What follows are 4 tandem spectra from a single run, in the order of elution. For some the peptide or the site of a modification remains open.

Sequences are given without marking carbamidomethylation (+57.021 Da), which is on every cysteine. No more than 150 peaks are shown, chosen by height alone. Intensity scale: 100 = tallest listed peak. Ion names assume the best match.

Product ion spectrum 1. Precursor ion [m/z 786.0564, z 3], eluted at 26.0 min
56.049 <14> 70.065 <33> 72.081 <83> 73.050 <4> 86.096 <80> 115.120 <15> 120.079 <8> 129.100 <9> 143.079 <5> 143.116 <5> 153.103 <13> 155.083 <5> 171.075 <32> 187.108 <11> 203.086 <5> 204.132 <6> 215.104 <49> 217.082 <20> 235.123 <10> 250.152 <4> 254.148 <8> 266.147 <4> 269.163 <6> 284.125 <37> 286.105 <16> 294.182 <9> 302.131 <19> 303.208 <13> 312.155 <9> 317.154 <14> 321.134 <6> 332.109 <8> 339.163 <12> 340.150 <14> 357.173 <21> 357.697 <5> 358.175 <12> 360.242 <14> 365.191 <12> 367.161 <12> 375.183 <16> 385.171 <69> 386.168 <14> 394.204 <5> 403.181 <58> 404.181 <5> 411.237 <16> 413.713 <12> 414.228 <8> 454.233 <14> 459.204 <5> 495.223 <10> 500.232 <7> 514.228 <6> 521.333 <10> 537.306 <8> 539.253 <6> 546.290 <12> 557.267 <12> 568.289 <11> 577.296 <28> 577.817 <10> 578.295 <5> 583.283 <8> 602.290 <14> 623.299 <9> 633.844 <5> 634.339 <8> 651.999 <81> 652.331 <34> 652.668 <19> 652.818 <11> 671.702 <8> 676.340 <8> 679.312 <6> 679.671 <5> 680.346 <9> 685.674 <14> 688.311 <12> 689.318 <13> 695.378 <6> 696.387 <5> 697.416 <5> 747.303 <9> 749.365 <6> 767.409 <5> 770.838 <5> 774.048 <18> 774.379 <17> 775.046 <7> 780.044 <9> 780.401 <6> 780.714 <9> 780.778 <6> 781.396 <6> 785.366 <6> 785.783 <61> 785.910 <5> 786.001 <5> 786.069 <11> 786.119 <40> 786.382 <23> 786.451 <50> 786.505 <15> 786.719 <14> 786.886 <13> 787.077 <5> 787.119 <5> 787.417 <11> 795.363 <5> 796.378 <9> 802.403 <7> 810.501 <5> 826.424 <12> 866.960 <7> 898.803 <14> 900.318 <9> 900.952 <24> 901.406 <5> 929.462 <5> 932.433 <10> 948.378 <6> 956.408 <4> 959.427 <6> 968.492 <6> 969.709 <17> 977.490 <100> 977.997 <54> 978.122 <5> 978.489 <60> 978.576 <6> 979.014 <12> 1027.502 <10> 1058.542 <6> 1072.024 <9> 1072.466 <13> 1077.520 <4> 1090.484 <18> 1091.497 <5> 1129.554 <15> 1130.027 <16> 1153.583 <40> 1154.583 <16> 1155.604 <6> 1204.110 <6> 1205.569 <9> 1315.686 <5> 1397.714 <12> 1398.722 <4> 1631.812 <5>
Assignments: 977.49 is y19^2 | 72.08 is V immonium | 86.10 is L/I immonium | 385.17 is b4-H2O | 403.18 is b4 | 978.00 is y19^2 13C | 215.10 is b2 | 1153.58 is y11 | 284.13 is b3-H2O | 70.07 is P immonium | 577.30 is y11^2 | 302.13 is b3 | 1090.48 is b11 | 1154.58 is y11 13C | 685.67 is y20^3 | 303.21 is y3 | 1072.47 is b11-H2O | 826.42 is y8 | 1397.71 is y13 | 557.27 is b6 | 413.71 is y8^2 | 187.11 is a2 | 568.29 is y11-H2O^2 | 780.04 is p-H2O^3 | 796.38 is b9 | 129.10 is y1-H2O | 500.23 is b5 | 959.43 is b10 | 695.38 is y7 | 204.13 is y2 | 539.25 is b6-H2O | 968.49 is y19-H2O^2 | 155.08 is internal PG | 633.84 is y12^2 | 394.20 is internal PGPAA | 1631.81 is y15 | 404.18 is b4 13C | 696.39 is y7 13C | 1398.72 is y13 13C
Match: VDSTPGPAAYMLPMVMGPHTVGK
Est. probability: 99%
Molecular formula: C104H166N26O30S3

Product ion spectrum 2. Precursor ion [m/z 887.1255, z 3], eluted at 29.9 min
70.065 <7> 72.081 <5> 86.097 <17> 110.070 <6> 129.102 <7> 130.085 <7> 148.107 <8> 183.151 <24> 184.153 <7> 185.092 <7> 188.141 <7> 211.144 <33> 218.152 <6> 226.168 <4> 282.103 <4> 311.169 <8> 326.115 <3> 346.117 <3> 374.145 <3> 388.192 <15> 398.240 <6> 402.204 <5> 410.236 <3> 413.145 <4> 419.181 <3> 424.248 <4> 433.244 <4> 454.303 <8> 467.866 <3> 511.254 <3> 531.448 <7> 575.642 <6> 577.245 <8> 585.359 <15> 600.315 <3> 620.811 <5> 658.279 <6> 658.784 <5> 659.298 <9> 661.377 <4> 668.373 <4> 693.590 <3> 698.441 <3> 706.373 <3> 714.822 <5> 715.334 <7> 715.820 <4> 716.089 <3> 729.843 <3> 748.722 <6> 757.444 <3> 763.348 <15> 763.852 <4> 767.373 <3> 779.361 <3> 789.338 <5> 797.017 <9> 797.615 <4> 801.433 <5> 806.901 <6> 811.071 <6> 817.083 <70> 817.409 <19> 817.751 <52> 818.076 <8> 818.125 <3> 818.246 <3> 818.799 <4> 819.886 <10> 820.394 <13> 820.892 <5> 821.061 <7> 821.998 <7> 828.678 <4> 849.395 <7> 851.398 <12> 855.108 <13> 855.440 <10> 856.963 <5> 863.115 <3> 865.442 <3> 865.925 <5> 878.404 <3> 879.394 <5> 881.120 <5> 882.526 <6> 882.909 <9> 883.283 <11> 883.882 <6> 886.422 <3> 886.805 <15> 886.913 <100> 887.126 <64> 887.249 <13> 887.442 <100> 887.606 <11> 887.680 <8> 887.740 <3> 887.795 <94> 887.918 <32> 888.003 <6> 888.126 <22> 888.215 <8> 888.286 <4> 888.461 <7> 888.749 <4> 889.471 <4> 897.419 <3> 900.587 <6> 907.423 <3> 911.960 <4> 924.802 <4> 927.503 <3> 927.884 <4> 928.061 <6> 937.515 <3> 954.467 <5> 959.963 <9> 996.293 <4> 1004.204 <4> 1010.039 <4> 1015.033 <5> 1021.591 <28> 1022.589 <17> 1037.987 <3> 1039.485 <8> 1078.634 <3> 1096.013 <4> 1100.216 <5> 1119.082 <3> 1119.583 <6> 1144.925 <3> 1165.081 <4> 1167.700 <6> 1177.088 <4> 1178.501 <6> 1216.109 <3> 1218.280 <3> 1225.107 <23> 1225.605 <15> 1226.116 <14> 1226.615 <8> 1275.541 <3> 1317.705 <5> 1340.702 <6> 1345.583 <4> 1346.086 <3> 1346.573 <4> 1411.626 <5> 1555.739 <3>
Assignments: 817.08 is y21^3 | 887.13 is p^3 | 211.14 is b2 | 1021.59 is y9 | 183.15 is a2 | 1225.11 is y21^2 | 86.10 is L/I immonium | 1022.59 is y9 13C | 763.35 is b13^2 | 585.36 is y5 | 1225.61 is y21^2 13C | 1226.12 is y21^2 13C2 | 820.39 is b14^2 13C | 819.89 is b14^2 | 1226.62 is y21^2 13C3 | 130.09 is y1-NH3 | 70.07 is P immonium | 129.10 is y1-H2O | 184.15 is a2 13C | 1119.58 is y19^2 13C | 110.07 is H immonium | 820.89 is b14^2 13C2 | 881.12 is p-H2O^3 | 763.85 is b13^2 13C | 1010.04 is y17^2 | 1216.11 is y21-H2O^2 | 1275.54 is b11 | 1119.08 is y19^2 | 698.44 is y6 | 927.50 is y16-H2O^2
Match: PLPDSMFCAQQIHIPPELPDILK
Est. probability: 60%
Other contenders: other, probability 40%

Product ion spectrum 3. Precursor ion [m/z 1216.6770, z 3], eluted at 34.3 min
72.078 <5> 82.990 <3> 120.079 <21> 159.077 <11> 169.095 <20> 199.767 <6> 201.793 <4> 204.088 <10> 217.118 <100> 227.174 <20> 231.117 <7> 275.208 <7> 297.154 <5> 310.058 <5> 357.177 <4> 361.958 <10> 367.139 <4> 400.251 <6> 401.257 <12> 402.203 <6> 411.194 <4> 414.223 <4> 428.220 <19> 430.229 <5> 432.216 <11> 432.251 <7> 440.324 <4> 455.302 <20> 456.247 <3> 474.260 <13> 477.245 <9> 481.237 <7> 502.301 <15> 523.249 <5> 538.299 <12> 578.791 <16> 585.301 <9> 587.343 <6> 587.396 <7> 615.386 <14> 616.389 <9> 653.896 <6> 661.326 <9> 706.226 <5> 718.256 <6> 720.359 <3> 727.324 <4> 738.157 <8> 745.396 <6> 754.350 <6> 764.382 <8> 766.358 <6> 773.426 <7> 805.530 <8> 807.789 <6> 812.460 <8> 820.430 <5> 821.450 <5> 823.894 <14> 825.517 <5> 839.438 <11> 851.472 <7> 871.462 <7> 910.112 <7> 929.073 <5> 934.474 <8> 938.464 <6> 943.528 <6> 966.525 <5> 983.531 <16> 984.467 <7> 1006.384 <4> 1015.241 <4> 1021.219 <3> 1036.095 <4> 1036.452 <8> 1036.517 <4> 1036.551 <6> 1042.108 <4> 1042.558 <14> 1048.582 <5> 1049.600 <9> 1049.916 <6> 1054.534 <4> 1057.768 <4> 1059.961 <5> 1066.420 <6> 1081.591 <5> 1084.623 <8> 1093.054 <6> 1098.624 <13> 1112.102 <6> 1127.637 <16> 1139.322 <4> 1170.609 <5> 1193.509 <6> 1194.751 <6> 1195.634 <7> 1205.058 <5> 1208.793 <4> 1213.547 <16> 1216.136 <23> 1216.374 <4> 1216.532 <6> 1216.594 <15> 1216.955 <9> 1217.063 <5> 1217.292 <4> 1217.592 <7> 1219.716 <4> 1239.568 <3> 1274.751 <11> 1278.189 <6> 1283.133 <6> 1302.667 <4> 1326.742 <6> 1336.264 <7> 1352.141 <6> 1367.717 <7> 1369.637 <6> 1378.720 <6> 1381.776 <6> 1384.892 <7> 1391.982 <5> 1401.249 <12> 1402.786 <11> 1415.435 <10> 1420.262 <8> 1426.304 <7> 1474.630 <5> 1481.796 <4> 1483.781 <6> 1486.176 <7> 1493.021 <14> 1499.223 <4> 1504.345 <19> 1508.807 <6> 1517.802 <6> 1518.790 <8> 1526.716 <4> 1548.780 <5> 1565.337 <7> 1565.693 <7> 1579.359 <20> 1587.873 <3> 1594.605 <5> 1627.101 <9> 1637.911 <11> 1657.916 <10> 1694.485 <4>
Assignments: 217.12 is y2 | 120.08 is F immonium | 227.17 is b2 | 1579.36 is b32-NH3^2 | 502.30 is b5 | 615.39 is b6 | 474.26 is y5 | 616.39 is b6 13C | 812.46 is y9 | 1565.34 is y32-NH3^2 | 851.47 is y10-H2O | 587.34 is y6 | 1378.72 is y15-H2O | 1508.81 is y31-NH3^2 | 1381.78 is b27-NH3^2 | 1036.55 is y12-H2O | 1048.58 is b20^2 | 72.08 is V immonium | 825.52 is b8 | 357.18 is y4-H2O | 1054.53 is y12 | 1587.87 is b32^2 | 456.25 is y5-H2O
Match: LLAFGIPLDNVGFKPLETAVVGQTLGQGPAGLVGTPT
Est. probability: 60%
Other contenders: other, probability 40%

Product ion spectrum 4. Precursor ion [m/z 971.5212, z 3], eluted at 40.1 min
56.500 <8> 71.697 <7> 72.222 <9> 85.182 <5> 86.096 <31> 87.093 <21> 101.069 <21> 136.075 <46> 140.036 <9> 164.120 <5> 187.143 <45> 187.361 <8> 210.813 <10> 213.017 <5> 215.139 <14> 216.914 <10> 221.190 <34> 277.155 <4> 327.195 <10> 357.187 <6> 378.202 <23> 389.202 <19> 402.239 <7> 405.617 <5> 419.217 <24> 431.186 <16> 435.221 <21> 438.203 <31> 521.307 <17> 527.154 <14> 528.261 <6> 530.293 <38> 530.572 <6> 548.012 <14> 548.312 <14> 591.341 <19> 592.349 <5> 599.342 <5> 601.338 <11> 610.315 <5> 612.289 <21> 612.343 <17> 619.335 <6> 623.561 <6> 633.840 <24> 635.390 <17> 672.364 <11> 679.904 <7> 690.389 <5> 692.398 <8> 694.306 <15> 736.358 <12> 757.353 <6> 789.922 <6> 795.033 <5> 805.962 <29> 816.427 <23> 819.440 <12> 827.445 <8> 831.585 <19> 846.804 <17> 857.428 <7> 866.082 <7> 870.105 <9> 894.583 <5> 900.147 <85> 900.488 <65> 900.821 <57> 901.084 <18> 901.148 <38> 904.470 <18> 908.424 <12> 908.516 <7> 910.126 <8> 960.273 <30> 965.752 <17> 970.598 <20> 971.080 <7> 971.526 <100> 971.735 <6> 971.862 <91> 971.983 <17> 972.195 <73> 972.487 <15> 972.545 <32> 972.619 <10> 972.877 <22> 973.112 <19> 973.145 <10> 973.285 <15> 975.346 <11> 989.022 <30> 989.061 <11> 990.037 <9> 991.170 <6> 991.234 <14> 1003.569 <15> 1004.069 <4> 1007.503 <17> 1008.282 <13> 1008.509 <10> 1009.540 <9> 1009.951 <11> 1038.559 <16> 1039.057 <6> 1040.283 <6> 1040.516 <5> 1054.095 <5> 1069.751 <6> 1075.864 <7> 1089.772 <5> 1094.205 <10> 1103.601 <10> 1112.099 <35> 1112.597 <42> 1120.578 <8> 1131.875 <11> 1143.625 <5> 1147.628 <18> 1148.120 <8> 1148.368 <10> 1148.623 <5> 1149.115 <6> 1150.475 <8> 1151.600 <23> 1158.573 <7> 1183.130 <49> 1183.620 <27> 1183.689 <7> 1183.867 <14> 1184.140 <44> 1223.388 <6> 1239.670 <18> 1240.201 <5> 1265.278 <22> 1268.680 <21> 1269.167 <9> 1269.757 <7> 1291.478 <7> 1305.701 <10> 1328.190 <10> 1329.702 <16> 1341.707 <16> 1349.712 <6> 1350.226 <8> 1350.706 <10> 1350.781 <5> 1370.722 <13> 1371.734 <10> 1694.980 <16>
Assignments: 971.53 is p^3 | 971.86 is p^3 13C | 900.15 is y23^3 | 972.20 is p^3 13C2 | 900.49 is y23^3 13C | 900.82 is y23^3 13C2 | 1183.13 is y20^2 | 136.08 is Y immonium | 187.14 is a2 | 1112.60 is y18^2 13C | 901.15 is y23^3 13C3 | 530.29 is b5-H2O | 1112.10 is y18^2 | 86.10 is L/I immonium | 989.02 is y16^2 | 378.20 is b3 | 435.22 is b4 | 591.34 is a6 | 1147.63 is y19^2 | 1239.67 is y21^2 | 1007.50 is y8 | 1038.56 is y17^2 | 694.31 is y5 | 215.14 is b2 | 548.31 is b5 | 1370.72 is y11 | 819.44 is b8-H2O | 908.42 is y7 | 672.36 is b7-H2O | 601.34 is b6-H2O | 1008.51 is y8 13C | 1103.60 is y18-NH3^2 | 1371.73 is y11 13C | 1148.12 is y19^2 13C | 1120.58 is y9 | 1183.69 is b21^2 | 1149.12 is y19^2 13C3 | 1039.06 is y17^2 13C | 619.34 is b6 | 1349.71 is y23^2 | 592.35 is a6 13C | 1148.62 is y19^2 13C2
Match: TIYGIAAFVGILHWIHLVTLFENER
Est. probability: 90%
Molecular formula: C140H210N34O34

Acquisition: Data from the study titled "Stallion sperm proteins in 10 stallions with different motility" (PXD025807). Sample origin: Equus caballus. The sample: material: spermatozoa; method: reversed-phase UHPLC, positive ESI, Q-TOF, auto MS/MS, label-free. The enzyme used for digestion was trypsin. Fragmented using CID.